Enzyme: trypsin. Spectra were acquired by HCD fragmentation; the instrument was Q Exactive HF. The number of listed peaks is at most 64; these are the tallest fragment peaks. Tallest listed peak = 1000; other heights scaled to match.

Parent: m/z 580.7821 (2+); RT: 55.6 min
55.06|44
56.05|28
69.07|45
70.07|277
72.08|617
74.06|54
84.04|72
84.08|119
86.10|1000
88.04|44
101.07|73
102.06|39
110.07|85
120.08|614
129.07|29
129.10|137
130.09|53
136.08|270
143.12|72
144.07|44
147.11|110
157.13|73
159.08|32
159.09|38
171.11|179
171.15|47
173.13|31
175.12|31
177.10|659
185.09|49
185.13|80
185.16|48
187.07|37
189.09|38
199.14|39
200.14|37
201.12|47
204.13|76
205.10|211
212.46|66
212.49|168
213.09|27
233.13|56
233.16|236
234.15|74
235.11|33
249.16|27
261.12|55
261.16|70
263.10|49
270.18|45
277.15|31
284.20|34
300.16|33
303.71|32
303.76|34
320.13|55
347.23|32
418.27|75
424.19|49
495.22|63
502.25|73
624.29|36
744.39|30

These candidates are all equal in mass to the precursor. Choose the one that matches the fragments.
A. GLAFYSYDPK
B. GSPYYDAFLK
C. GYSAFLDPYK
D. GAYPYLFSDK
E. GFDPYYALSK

GFDPYYALSK, candidate E. b and y ions matched to peaks: 2 for A, 1 for B, 1 for C, 2 for D and 7 for E.

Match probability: 0.90
Peak annotations: imm. P at 70.07 | imm. K-NH3 at 84.08 | imm. L/I at 86.10 | imm. D at 88.04 | imm. F at 120.08 | y1-H2O at 129.10 | y1-NH3 at 130.09 | imm. Y at 136.08 | y1 at 147.11 | internal-AL-CO at 157.13 | internal-LS-CO at 173.13 | a2 at 177.10 | internal-DP-CO at 185.09 | internal-AL at 185.13 | internal-LS at 201.12 | b2 at 205.10 | internal-DP at 213.09 | internal-PY-CO at 233.13 | y2 at 234.15 | internal-YA at 235.11 | internal-PY at 261.12 | internal-FD at 263.10 | b3 at 320.13 | y3 at 347.23 | y4 at 418.27 | internal-PYY at 424.19 | internal-PYYA at 495.22 | y6 at 744.39